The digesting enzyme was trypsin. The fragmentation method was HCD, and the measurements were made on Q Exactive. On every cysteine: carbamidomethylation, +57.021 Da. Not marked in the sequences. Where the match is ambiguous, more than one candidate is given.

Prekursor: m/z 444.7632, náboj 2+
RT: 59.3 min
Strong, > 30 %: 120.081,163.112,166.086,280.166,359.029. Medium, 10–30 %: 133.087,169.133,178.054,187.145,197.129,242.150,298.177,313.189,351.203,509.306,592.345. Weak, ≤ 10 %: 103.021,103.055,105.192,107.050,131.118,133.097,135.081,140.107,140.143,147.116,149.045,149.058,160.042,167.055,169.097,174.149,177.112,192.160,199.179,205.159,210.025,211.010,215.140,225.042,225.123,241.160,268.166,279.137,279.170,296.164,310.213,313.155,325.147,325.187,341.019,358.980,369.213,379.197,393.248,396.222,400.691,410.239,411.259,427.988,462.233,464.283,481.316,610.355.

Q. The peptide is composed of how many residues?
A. Number of residues: 8.

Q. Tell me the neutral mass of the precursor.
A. 887.512 Da [(m/z − 1.00728) × 2].

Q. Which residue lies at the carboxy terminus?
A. Phenylalanine, F.

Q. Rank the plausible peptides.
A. LQAPVTLF [98%]

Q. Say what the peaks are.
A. immonium F at 120.081, y1 at 166.086, PVT-H2O internal at 280.166, b2 at 242.150, b3 at 313.189, PVT internal at 298.177, b6-H2O at 592.345, b5 at 509.306, b6 at 610.355, APV internal at 268.166, y2 at 279.170, PVTL internal at 411.259, APVT internal at 369.213, b4 at 410.239, QAPV internal at 396.222, a5 at 481.316, b3-NH3 at 296.164, b2-NH3 at 225.123

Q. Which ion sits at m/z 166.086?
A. The identity of the m/z 166.086 peak is y1: the last residue (F), charge 1+.

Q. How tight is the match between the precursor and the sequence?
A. Calculated m/z 444.7631 implies an error of +0.2 ppm.

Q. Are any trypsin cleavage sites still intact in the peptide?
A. The peptide contains none.

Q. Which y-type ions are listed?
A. y1 and y2.